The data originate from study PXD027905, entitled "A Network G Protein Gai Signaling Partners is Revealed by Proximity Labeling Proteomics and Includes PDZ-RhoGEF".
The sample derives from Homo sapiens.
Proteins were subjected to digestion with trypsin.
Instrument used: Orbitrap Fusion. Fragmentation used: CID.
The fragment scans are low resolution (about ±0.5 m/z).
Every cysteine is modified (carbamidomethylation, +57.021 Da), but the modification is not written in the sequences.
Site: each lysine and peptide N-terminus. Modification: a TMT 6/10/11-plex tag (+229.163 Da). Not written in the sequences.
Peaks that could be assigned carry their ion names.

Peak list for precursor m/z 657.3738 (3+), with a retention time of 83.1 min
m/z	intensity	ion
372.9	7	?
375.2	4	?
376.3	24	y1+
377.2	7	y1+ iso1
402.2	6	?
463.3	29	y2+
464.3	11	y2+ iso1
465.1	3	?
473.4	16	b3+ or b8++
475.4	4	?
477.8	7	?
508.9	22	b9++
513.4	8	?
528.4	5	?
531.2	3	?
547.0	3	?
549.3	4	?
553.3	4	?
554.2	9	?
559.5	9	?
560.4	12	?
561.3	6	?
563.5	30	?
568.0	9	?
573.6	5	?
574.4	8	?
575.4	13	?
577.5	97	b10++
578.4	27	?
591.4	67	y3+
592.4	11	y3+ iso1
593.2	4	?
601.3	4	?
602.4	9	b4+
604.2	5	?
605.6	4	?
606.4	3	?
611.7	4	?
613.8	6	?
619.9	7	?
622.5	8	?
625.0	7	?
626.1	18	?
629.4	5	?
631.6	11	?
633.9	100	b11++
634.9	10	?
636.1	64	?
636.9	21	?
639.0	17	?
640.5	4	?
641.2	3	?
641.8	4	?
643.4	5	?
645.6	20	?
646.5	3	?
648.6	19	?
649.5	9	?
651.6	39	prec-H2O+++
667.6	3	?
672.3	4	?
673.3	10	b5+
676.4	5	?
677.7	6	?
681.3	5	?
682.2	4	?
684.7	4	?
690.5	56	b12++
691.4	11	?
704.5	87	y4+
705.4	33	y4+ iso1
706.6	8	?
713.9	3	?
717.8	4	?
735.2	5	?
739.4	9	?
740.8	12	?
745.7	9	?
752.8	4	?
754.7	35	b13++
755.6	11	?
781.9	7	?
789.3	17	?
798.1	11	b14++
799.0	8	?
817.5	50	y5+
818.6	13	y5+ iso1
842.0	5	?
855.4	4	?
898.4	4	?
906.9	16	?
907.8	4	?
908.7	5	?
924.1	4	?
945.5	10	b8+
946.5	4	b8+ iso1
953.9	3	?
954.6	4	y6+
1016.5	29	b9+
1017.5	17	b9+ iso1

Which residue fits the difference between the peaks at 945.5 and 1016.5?
Gap: 71.0 | Match: alanine (A) | Residue mass: 71.0

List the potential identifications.
GSVEAASNAHLLQSK
Match confidence: very high

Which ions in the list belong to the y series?
y1, y2, y3, y4, y5 and y6.